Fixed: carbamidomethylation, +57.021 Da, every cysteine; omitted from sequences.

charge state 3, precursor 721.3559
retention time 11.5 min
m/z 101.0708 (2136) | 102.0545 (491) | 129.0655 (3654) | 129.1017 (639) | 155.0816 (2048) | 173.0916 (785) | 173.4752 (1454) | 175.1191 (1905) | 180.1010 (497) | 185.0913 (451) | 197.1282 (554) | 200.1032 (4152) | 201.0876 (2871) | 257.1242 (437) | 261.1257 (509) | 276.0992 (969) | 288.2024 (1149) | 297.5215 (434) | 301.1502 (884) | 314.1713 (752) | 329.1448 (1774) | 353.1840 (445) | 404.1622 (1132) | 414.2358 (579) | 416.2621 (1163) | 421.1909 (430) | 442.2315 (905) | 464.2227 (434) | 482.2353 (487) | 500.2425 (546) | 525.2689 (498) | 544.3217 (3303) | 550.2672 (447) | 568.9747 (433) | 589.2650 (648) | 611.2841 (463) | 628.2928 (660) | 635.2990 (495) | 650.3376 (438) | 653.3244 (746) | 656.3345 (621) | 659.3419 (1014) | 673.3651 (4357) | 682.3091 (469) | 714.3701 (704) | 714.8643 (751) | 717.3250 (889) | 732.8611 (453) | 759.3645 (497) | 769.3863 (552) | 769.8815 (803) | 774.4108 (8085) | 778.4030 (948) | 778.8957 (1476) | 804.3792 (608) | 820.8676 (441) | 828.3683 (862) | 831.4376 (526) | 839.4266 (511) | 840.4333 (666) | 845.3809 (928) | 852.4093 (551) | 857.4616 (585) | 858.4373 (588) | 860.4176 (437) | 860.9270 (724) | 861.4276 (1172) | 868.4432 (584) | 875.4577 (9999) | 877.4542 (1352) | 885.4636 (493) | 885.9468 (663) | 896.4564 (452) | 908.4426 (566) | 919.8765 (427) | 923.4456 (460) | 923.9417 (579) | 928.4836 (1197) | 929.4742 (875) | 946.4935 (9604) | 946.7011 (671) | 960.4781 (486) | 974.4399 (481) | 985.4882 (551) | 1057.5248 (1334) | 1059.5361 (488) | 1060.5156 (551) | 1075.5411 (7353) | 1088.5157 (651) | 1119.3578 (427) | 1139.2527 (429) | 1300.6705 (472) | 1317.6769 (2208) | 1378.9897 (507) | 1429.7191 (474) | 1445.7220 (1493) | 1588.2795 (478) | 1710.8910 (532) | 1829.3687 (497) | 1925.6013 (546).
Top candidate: GAAELM(ox)QQK(gg)EATTEQQLR
ID confidence: very strong, 99%
Next best: none
Formula: C87H148N28O34S
Monoisotopic mass: 2161.0433 Da
Intensity explained: 77%
Bond coverage: 16 of 17
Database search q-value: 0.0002
Protein's organism: Mus musculus
Measured neutral mass: 2161.046 Da
Order not fixed by the main ion series: G1-A2
Fragment matches:
  101.0708 a2+
  102.0545 imm E
  129.0655 b2+
  155.0816 internal AT-H2O
  173.0916 internal AT
  175.1191 y1+
  200.1032 b3+
  201.0876 internal AE
  257.1242 internal QQ
  261.1257 internal LM(ox)
  276.0992 internal M(ox)Q
  288.2024 y2+
  301.1502 a4+
  314.1713 internal AEL
  329.1448 b4+
  404.1622 internal M(ox)QQ
  414.2358 a5+
  416.2621 y3+
  442.2315 b5+
  525.2689 b6-CH4SO+
  544.3217 y4+
  589.2650 b6+
  635.2990 b11-H2O++
  650.3376 y10-H2O++
  653.3244 b7-CH4SO+
  656.3345 y5-NH3+
  659.3419 y10++
  673.3651 y5+
  714.3701 y11-H2O++
  714.8643 y11-NH3++
  717.3250 b7+
  774.4108 y6+
  778.4030 y12-H2O++
  778.8957 y12-NH3++
  828.3683 b8-NH3+
  845.3809 b8+
  852.4093 y13-NH3++
  858.4373 y7-NH3+
  860.9270 y13++
  861.4276 y13++ iso1
  875.4577 y7+
  908.4426 y14-H2O++
  928.4836 y8-H2O+
  929.4742 y8-NH3+
  946.4935 y8+
  1057.5248 y9-H2O+
  1075.5411 y9+
  1317.6769 y10+
  1445.7220 y11+

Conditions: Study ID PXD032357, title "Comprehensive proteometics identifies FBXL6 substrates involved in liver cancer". Source species: Mus musculus. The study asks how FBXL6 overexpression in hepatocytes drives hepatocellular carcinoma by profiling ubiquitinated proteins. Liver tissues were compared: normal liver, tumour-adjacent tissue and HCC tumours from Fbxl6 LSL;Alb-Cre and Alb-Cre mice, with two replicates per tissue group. Conditions of this sample: material: liver tissue; health: hepatocellular carcinoma. Digestion was done with trypsin. Instrument used: Orbitrap Fusion. Fragmentation used: HCD.